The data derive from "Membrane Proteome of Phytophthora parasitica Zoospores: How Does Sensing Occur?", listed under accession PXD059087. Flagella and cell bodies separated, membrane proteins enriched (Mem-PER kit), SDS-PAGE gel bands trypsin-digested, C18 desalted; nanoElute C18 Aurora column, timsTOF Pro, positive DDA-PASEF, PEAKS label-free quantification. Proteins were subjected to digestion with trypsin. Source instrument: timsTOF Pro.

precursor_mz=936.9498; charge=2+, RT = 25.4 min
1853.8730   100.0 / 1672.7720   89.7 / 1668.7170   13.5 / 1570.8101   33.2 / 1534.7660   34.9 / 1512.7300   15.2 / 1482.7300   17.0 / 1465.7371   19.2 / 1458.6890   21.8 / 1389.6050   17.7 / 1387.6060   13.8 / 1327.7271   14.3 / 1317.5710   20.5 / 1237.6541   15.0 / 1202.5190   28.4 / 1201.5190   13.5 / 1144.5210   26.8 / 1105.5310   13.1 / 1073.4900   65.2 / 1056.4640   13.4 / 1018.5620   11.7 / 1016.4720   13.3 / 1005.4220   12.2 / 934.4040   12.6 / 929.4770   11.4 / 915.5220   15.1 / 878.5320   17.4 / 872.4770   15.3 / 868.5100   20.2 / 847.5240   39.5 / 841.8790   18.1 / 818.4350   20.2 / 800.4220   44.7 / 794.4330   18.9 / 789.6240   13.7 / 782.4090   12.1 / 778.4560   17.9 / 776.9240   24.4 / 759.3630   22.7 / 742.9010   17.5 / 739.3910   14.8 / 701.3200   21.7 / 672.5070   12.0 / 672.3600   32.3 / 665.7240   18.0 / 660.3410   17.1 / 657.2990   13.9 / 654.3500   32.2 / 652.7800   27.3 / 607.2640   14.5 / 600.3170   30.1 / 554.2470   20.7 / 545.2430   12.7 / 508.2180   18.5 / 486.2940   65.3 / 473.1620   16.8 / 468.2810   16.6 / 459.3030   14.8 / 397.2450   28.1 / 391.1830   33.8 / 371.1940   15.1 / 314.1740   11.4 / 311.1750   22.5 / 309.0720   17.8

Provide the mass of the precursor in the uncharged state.
By the relation M = (m/z − 1.00728) × 2, M is 1871.885 Da.

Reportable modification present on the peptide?
Yes, modified as follows: oxidation on M12.

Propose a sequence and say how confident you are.
TVTLAADGAGTM[Oxidation]LTYEDK
Conf.: confident, 99%

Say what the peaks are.
internal-LAAD at 371.1940, y3 at 391.1830, b4-H2O at 397.2450, b5-H2O at 468.2810, b5 at 486.2940, y4 at 554.2470, b7-H2O at 654.3500, b7 at 672.3600, b9-H2O at 782.4090, b9 at 800.4220, y8 at 1016.4720, y9-NH3 at 1056.4640, y9 at 1073.4900, b12 at 1105.5310, y10 at 1144.5210, y11 at 1201.5190, y13 at 1387.6060, b15 at 1482.7300, y16 at 1672.7720

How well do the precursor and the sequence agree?
m/z calculated: 936.9484. Resulting error: +1.5 ppm.